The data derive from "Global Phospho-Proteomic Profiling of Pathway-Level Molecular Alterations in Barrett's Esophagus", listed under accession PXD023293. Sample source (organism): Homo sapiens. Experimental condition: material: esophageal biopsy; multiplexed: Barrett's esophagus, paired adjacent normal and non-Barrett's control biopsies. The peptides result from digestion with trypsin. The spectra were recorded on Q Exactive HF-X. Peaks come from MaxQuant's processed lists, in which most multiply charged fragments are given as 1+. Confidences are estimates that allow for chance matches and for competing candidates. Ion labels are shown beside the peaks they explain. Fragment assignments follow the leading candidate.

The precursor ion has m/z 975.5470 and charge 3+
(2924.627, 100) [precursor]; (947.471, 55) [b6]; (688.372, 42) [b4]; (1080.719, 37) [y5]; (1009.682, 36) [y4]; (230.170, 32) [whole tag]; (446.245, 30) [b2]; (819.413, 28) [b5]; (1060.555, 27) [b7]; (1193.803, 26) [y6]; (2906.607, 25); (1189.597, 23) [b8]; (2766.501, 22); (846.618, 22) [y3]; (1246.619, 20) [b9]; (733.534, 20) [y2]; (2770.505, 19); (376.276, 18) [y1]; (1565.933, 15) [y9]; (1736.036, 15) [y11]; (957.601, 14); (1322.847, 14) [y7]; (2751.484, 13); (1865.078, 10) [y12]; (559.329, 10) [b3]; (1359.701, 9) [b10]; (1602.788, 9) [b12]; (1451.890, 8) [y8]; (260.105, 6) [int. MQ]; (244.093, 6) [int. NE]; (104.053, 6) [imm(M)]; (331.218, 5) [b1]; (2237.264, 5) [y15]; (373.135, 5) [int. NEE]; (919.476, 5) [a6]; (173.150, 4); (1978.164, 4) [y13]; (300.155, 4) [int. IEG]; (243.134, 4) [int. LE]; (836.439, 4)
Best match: [TMT6plex]-TDLEMQIEGLNEELAYLK[TMT6plex]K[TMT6plex]
Estimated confidence: confident
Monoisotopic mass: 2923.6185 Da | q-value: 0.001 | Protein match: Keratin, type I cytoskeletal 15 (KRT15, P19012) | Organism: Homo sapiens | Neutral mass: 2923.619 Da